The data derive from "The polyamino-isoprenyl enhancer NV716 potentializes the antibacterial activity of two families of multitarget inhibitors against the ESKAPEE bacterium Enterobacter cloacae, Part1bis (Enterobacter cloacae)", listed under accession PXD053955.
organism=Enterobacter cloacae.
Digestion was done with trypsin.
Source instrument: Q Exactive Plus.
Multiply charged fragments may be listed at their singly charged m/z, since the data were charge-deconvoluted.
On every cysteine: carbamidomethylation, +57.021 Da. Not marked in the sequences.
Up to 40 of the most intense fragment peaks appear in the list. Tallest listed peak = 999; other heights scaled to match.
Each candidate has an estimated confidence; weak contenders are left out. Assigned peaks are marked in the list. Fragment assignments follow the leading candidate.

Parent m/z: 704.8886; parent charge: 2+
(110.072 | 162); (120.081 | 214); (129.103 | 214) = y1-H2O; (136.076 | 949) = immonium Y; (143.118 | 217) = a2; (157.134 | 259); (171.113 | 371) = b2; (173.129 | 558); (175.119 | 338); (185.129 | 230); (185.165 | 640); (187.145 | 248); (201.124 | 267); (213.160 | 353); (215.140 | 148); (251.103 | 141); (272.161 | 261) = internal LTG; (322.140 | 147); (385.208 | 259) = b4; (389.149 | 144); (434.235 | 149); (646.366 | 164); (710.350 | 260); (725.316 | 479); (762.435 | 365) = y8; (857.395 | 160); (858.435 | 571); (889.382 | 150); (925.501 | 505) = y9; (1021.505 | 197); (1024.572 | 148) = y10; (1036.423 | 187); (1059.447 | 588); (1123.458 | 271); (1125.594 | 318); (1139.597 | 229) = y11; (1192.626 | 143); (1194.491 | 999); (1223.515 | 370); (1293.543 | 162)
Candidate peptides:
1) VAVDVYGSLSLTGK | fairly high
Formula: C63H105N15O21 | Calculated monoisotopic mass: 1407.7609 Da | Error: +1.2 ppm | Intensity explained: 28% | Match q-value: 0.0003 | Observed mass: 1407.763 Da